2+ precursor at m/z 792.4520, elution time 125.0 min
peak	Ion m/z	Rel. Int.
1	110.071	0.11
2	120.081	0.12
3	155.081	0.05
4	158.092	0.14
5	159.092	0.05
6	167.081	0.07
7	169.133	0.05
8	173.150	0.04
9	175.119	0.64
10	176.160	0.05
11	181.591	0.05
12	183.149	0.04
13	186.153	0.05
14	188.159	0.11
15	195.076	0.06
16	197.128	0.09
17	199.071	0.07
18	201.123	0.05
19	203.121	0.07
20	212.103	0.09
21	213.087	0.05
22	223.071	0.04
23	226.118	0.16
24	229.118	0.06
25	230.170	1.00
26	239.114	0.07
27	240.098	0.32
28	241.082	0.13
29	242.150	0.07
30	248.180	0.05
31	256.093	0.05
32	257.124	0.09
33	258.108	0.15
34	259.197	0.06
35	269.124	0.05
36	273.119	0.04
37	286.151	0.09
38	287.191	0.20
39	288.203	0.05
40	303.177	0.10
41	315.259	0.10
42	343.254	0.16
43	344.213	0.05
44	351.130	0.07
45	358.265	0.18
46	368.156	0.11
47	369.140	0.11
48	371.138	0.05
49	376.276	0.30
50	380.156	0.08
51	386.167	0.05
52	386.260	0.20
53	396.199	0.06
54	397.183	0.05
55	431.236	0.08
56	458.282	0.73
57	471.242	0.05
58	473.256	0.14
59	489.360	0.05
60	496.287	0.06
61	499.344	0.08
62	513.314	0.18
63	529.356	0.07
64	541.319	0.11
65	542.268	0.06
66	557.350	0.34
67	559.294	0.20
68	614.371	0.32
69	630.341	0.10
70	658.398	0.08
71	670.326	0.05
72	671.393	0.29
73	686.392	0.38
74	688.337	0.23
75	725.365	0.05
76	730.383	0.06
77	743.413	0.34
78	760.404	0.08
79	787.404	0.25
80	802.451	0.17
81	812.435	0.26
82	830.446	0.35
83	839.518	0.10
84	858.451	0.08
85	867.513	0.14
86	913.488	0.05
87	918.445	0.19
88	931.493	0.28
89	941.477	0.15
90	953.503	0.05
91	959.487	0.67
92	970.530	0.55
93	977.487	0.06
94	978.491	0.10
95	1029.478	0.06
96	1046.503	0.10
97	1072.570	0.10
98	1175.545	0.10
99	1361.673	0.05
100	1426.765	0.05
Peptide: (tmt)-GVLDGPVLSNIDR
How sure: secure, 99%
Molecular formula: C66[13C]4H119N18[15N]O22
Bonds covered: 7 of 12
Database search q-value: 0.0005
Stretches of unproven order: P6-V7, L8-D12
Identified fragments: 158.092: y1-NH3; 175.119: y1; 230.170: intact tag; 259.197: a1; 273.119: y2-NH3; 287.191: b1; 358.265: a2; 386.260: b2; 499.344: b3; 614.371: b4; 671.393: b5; 839.518: a7; 867.513: b7; 953.503: y9-NH3; 970.530: y9
Another precursor seems to contribute: (tmt)-LDVEGSELQEQMVEQQQR, charge 3, m/z 792.40; its peaks: 303.177: y2; 431.236: y3; 458.282: b2; 557.350: b3; 559.294: y4; 686.392: b4; 688.337: y5; 743.413: b5; 787.404: y6; 830.446: b6; 918.445: y7; 959.487: b7; 1046.503: y8; 1072.570: b8; 1175.545: y9

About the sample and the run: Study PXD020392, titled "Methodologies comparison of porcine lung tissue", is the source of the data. The sample was obtained from Sus scrofa domesticus. Conditions of this sample: material: lung tissue; tmt mix: control and hydrogen sulfide inhalation lung samples; fraction: fraction 4. Protease: trypsin. Instrument and fragmentation method: Orbitrap Fusion Lumos, HCD.